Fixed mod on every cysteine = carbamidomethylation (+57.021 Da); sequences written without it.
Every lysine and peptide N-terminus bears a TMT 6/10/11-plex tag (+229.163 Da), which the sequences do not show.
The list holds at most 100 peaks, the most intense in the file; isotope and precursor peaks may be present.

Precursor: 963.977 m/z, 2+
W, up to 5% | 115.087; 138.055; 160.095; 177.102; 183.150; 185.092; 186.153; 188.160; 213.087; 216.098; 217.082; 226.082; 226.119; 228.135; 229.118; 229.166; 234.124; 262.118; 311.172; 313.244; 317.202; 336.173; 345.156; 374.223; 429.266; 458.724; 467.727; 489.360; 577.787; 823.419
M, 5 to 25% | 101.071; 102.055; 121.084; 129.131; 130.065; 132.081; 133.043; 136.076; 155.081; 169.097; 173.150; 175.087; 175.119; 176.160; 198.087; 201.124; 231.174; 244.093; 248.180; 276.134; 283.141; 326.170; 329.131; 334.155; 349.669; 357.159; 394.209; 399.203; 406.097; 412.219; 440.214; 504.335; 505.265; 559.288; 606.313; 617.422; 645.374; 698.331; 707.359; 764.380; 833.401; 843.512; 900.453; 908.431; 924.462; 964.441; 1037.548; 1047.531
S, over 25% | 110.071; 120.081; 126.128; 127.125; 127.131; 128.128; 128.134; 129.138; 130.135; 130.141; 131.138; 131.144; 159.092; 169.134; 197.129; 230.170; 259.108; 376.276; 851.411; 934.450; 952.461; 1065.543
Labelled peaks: [(102.06, "immonium E"), (120.08, "immonium F"), (121.08, "immonium F 13C"), (126.13, "tag reporter"), (127.13, "tag reporter"), (127.13, "tag reporter"), (128.13, "tag reporter"), (128.13, "tag reporter"), (129.13, "tag reporter"), (129.14, "tag reporter"), (130.14, "tag reporter"), (130.14, "tag reporter"), (131.14, "tag reporter"), (131.14, "tag reporter"), (159.09, "immonium W"), (160.10, "immonium W 13C"), (226.08, "internal EGG-H2O"), (230.17, "cleaved tag"), (231.17, "cleaved tag 13C"), (244.09, "internal EGG"), (262.12, "internal GGF"), (276.13, "y2"), (317.20, "b1"), (326.17, "internal PVE"), (374.22, "b2"), (440.21, "internal PVEGG"), (505.27, "b3"), (606.31, "b4"), (707.36, "b5"), (764.38, "b6"), (823.42, "a7"), (833.40, "b7-H2O"), (851.41, "b7"), (924.46, "a8"), (934.45, "b8-H2O"), (952.46, "b8"), (1037.55, "a9"), (1047.53, "b9-H2O"), (1065.54, "b9")]
Best match: SGMTTGSTLPVEGGFWA (prob. 0.99)
Molecular formula: C83[13C]4H132N19[15N]O27S
Calculated monoisotopic mass: 1925.9396 Da
Share of listed intensity explained: 67%
Cleavages seen: 10 of 16
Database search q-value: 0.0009
From protein: L-xylulose reductase (DCXR, Q7Z4W1)
Location: 227-243
Stretches of unproven order: P10-F15, W16-A17

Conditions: Sample species: Homo sapiens. Experimental condition: material: esophageal biopsy; multiplexed: Barrett's esophagus, paired adjacent normal and non-Barrett's control biopsies. Protease: trypsin. Mass spectrometer used: Q Exactive HF-X. The software merged each recognised isotope cluster into one peak at charge 1.